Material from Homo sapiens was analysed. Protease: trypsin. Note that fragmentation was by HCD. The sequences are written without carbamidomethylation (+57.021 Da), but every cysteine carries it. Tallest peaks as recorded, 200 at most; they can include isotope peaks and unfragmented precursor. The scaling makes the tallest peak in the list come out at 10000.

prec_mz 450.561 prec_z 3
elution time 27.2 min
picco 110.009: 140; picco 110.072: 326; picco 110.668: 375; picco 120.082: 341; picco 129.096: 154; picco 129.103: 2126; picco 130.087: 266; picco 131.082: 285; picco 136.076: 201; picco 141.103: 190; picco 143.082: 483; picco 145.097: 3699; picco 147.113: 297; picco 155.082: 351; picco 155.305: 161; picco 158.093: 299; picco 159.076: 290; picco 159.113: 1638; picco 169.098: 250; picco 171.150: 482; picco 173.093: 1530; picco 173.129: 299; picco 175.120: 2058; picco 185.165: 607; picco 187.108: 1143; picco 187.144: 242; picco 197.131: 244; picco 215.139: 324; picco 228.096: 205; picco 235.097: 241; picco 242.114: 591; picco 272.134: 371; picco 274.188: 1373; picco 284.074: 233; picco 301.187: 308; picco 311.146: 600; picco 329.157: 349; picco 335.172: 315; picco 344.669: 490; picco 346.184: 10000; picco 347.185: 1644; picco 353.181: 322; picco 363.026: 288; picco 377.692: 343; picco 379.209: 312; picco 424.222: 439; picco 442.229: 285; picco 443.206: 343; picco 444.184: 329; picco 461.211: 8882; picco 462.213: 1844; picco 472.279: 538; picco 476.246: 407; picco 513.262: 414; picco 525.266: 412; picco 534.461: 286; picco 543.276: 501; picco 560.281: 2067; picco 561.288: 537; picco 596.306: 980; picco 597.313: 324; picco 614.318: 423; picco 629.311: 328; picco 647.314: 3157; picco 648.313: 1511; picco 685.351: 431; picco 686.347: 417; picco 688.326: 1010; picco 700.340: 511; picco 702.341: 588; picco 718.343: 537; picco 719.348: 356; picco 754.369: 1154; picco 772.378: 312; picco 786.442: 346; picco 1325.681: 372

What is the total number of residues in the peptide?
14 residues.

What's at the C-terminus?
R (arginine).

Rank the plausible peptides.
TASLTSAASVDGNR
Est. probability: 0.99

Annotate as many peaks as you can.
y1 = 175.120 | y3 = 346.184 | y4 = 461.211 | y5 = 560.281 | y6 = 647.314 | y7 = 718.343 | b2 = 173.093 | y1-NH3 = 158.093 | y2-NH3 = 272.134 | y3-NH3 = 329.157 | y4-H2O = 443.206 | y4-NH3 = 444.184 | y7-H2O = 700.340 | b2-H2O = 155.082 | b3-H2O = 242.114 | b6-H2O = 543.276 | b7-H2O = 614.318 | b8-H2O = 685.351 | b9-H2O = 772.378 | a2 = 145.097 | int. AS-CO = 131.082 | int. AA = 143.082 | int. AS = 159.076 | int. SV-CO = 159.113 | int. SV-H2O = 169.098 | int. SV = 187.108 | int. LT-CO = 187.144 | int. LT-H2O = 197.131 | int. LT = 215.139 | y3+i = 347.185 | y4+i = 462.213 | y5+i = 561.288 | y6+i = 648.313 | y7+i = 719.348

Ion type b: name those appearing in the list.
b2.

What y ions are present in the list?
y1, y3, y4, y5, y6 and y7.

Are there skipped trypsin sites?
No site was missed.

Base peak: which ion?
That's y3 at m/z 346.184, in other words the last 3 residues (GNR), charge 1+.